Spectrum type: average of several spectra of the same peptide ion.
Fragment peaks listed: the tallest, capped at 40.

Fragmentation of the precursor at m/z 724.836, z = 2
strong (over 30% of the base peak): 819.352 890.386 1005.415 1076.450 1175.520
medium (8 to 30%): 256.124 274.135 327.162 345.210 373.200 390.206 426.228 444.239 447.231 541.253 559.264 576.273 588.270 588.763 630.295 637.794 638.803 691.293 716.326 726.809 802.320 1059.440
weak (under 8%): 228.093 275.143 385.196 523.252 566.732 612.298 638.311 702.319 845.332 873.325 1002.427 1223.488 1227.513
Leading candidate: SSVVADAQDEGWGK (confidence 99%)
Molecular formula: C61H93N17O24
Monoisotopic mass: 1447.6579 Da
Order taken from the database: W12-K14
Fragment matches:
b3-18 256.124
b3 274.135
b3 M+1 275.143
a4 345.210
b4 373.200
VVAD internal 385.196
y3 390.206
b5-18 426.228
b5 444.239
y4 447.231
b6-18 541.253
b6 559.264
y5 576.273
y11(2+) 588.270
y11(2+) M+1 588.763
b7-18 612.298
b7 630.295
y12(2+) 637.794
y6 691.293
precursor-17(2+) 716.326
y7-17 802.320
y7 819.352
y8 890.386
b10 1002.427
y9 1005.415
b11 1059.440
y10 1076.450
y11 1175.520
b12-18 1227.513

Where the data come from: Origin (species): Zea mays. How were the ions fragmented? By CID.